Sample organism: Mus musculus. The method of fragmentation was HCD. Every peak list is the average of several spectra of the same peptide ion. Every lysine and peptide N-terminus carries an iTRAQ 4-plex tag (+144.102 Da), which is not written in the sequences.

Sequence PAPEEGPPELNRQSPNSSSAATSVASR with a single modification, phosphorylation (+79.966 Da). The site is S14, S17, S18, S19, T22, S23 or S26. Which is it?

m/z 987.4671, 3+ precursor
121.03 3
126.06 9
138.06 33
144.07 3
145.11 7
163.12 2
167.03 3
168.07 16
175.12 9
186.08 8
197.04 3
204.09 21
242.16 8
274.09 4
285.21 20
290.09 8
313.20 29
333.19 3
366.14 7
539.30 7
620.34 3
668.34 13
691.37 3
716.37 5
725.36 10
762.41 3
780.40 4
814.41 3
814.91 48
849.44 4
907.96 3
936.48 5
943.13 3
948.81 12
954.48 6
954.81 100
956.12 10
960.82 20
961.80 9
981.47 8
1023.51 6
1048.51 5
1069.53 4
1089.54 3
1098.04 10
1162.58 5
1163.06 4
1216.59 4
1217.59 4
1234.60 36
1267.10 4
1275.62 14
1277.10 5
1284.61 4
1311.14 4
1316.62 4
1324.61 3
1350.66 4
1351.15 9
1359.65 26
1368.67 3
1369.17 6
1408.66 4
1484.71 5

The peptide is PAPEEGPPELNRQS[Phospho]PNSSSAATSVASR; the site is S14. Evidence: y11 at 1023.51 and y13 at 1234.60. Fits S14. Does not fit S17. ion(s): y10 at 936.48, y11 at 1023.51 and y13 at 1234.60 | fits: S14 | does not fit: S18. Placement on S14 fits y10 at 936.48, y11 at 1023.51 and y13 at 1234.60; placement on S19 does not.

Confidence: very strong, 99%
Assignments:
* 145.11 = tag ion
* 175.12 = y1
* 242.16 = b1
* 285.21 = a2
* 313.20 = b2
* 333.19 = y3
* 539.30 = b4
* 620.34 = y6
* 668.34 = b5
* 691.37 = y7
* 716.37 = b12^2+
* 725.36 = b6
* 762.41 = y8
* 780.40 = b13^2+
* 814.91 = b14-H3PO4^2+
* 849.44 = y9
* 907.96 = y18-H3PO4^2+
* 936.48 = y10
* 954.81 = prec-H3PO4^3+
* 981.47 = prec-H2O^3+
* 1023.51 = y11
* 1048.51 = b9
* 1069.53 = y21-H3PO4^2+
* 1098.04 = y22-H3PO4^2+
* 1162.58 = y23-H3PO4^2+
* 1163.06 = y23-H3PO4^2+ M+1
* 1216.59 = y13-H2O
* 1217.59 = y13-H2O M+1
* 1234.60 = y13
* 1311.14 = y26-H3PO4^2+
* 1324.61 = y25^2+